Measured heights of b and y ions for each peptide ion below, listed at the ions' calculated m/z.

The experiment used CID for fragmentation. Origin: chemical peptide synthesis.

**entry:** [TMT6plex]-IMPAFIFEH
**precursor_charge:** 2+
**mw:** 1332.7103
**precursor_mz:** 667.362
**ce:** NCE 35
285.119;10 y_2
343.254;39 b_1
346.674;2 y_5^2
382.192;2 y_6^2
432.188;19 y_3
474.295;17 b_2
496.239;4 y_8^2
545.272;27 y_4
571.348;9 b_3
642.385;19 b_4
692.340;2 y_5
763.377;2 y_6
789.453;48 b_5
860.430;11 y_7
902.537;63 b_6
991.471;25 y_8
1049.605;40 b_7
1178.648;100 b_8

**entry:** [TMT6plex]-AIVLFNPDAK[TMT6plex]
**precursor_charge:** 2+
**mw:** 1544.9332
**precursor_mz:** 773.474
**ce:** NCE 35
301.207;13 b_1
376.276;13 y_1
414.291;25 b_2
447.313;100 y_2
513.360;45 b_3
562.340;9 y_3
626.444;64 b_4
659.393;57 y_4
887.555;45 b_6
920.504;23 y_6
984.608;6 b_7
1033.588;21 y_7
1099.635;57 b_8
1132.656;13 y_8
1170.672;2 b_9
1245.740;4 y_9

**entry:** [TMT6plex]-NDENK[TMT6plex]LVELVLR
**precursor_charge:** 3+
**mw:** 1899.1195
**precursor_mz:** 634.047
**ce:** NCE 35
288.203;2 y_2
344.213;6 b_1
387.271;3 y_3
459.240;42 b_2
500.355;34 y_4
530.295;30 b_5^2
586.837;37 b_6^2
588.283;15 b_3
599.908;6 y_8^2
629.398;5 y_5
636.372;5 b_7^2
656.929;37 y_9^2
700.893;100 b_8^2
702.326;10 b_4
721.451;39 y_10^2
728.466;11 y_6
757.435;76 b_9^2
778.964;11 y_11^2
806.969;78 b_10^2
841.551;9 y_7
863.511;31 b_11^2

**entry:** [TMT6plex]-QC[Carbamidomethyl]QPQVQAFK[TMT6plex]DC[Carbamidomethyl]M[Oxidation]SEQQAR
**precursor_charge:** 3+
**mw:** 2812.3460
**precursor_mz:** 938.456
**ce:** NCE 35
502.273;17 y_4
646.318;50 b_3
871.429;17 b_5
894.977;100 b_11^2
1025.414;33 y_8
1084.525;33 y_16^2
1156.547;17 b_15^2
1228.570;17 y_18^2
1320.125;33 b_18^2

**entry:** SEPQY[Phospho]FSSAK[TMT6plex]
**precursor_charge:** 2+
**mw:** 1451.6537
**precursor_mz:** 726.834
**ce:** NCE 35
376.276;10 y_1
447.313;4 y_2
534.345;5 y_3
618.797;100 y_8^2
621.377;9 y_4
683.318;3 y_9^2
685.223;8 b_5
768.445;10 y_5
832.291;4 b_6
919.323;2 b_7
1006.355;2 b_8
1011.475;4 y_6
1077.392;4 b_9

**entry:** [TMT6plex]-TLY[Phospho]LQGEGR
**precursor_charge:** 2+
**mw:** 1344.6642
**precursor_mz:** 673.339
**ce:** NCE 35
232.140;84 y_2
330.177;3 y_6^2
331.218;25 b_1
361.183;17 y_3
418.204;58 y_4
444.302;20 b_2
451.692;1 y_7^2
508.234;2 y_8^2
546.263;21 y_5
659.347;12 y_6
687.332;24 b_3
800.416;31 b_4
902.377;32 y_7
928.474;61 b_5
985.496;22 b_6
1015.461;45 y_8
1114.538;100 b_7
1171.560;32 b_8